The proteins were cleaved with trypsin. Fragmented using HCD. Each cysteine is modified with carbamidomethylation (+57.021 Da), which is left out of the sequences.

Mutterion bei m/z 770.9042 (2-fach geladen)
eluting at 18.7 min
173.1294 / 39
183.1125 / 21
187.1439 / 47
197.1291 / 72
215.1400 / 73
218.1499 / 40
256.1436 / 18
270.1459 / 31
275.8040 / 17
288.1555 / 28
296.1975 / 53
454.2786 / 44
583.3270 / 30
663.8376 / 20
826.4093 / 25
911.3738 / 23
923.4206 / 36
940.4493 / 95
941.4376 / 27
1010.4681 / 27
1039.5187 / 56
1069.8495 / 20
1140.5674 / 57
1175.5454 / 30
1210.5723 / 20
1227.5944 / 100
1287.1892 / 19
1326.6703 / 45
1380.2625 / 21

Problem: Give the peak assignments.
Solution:
ion	m/z
y2 +AK	218.1499
y4 +HV	454.2786
y5 +E	583.3270
y7 +NE	826.4093
y8 +N	940.4493
y9 +V	1039.5187
y10 +T	1140.5674
y11 +S	1227.5944
y12 +V	1326.6703
y12^2	663.8376
b2 +IT	215.1400
y8-NH3	923.4206
y11-NH3	1210.5723
b2-H2O	197.1291
b3-H2O	296.1975
a2	187.1439
internal TVS-H2O	270.1459
internal TVS	288.1555

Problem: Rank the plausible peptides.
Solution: ITVSTVNNEEHVAK
Estimated confidence: 0.99

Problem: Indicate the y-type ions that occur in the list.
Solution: y2, y4, y5, y7, y8, y9, y10, y11 and y12.

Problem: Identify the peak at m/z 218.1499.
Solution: The m/z 218.1499 peak is y2, meaning the last 2 residues (AK), charge 1+.

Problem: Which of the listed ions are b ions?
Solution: b2.